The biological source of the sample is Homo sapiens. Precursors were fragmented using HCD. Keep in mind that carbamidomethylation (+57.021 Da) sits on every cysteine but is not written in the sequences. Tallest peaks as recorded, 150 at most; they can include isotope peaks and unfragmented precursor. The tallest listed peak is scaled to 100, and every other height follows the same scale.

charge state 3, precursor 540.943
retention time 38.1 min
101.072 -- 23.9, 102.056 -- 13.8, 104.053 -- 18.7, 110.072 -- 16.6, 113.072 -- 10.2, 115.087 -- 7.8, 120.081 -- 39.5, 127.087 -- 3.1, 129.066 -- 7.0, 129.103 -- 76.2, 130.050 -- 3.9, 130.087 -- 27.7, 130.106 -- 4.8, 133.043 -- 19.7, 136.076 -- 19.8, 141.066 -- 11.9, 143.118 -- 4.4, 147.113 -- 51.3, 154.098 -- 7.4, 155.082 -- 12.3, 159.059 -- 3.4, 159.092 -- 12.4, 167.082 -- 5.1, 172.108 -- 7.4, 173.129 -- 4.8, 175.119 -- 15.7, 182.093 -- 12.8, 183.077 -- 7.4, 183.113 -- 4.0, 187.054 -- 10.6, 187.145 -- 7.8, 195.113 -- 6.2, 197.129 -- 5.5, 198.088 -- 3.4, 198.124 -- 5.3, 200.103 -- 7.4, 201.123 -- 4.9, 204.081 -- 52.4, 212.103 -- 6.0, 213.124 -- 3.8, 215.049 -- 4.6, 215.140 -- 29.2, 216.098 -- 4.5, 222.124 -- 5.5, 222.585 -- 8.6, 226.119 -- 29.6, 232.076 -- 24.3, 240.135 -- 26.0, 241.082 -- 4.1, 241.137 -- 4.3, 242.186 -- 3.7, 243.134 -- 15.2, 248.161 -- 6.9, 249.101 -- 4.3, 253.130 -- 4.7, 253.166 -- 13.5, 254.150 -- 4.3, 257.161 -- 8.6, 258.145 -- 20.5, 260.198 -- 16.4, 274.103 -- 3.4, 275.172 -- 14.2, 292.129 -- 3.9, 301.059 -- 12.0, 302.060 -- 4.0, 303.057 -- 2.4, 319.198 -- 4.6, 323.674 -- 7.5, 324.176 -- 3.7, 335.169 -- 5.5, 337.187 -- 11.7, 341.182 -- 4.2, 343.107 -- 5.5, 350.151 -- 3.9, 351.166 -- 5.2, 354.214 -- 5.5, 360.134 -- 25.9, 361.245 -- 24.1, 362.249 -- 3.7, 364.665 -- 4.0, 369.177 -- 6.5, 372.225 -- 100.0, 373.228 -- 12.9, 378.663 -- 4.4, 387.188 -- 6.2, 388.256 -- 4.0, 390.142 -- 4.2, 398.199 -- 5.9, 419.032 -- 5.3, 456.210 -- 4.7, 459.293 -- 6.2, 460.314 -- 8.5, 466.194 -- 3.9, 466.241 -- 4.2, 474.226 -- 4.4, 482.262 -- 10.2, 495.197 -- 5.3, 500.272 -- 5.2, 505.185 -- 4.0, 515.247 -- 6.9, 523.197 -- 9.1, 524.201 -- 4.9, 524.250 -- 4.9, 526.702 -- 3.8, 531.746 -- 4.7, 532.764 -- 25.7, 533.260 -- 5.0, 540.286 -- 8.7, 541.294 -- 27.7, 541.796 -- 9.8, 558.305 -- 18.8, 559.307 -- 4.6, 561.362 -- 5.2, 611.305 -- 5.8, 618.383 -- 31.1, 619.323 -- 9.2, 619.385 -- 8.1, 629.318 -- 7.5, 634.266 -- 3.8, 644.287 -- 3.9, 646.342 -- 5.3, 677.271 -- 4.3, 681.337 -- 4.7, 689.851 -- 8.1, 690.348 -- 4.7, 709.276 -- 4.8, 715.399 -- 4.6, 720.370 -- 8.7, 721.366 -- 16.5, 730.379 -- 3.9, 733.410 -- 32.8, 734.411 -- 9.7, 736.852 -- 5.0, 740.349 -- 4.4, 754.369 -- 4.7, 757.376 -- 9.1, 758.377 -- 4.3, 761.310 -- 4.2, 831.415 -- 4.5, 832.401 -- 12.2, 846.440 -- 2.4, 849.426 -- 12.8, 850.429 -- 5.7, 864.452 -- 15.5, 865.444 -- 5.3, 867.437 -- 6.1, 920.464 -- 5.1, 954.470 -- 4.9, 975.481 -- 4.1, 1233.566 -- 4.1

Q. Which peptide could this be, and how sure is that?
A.
* LEKEEQMDGTVTLK - 0.99

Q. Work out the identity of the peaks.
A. 147.113 y1 +K; 260.198 y2 +L; 361.245 y3 +T; 460.314 y4 +V; 561.362 y5 +T; 618.383 y6 +G; 733.410 y7 +D; 864.452 y8 +M; 689.851 y12²⁺; 754.369 y13²⁺ +E; 243.134 b2 +LE; 500.272 b4 +KE; 629.318 b5 +E; 757.376 b6 +Q; 129.103 y1-H2O; 130.087 y1-NH3; 242.186 y2-H2O; 715.399 y7-H2O; 846.440 y8-H2O; 975.481 y9-NH3; 1233.566 y11-NH3; 681.337 y12-NH3²⁺; 482.262 b4-H2O; 611.305 b5-H2O; 740.349 b6-NH3; 215.140 a2; 240.135 internal-GTV-H2O; 258.145 internal-GTV; 274.103 internal-DGT; 369.177 internal-EKE-H2O; 387.188 internal-EKE; 515.247 internal-KEEQ; 101.072 immonium Q; 102.056 immonium E; 104.053 immonium M; 130.106 y1-H2O 13C; 241.137 internal-GTV-H2O 13C; 362.249 y3 13C; 619.385 y6 13C; 690.348 y12²⁺ 13C; 734.411 y7 13C; 758.377 b6 13C

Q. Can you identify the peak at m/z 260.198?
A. What appears at m/z 260.198 is y2, namely the last 2 residues (LK), charge 1+.

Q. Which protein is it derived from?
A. DNA damage-binding protein 1 (DDB1, Q16531), residues 285 to 298.

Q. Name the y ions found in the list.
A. y1, y2, y3, y4, y5, y6, y7, y8, y12 and y13.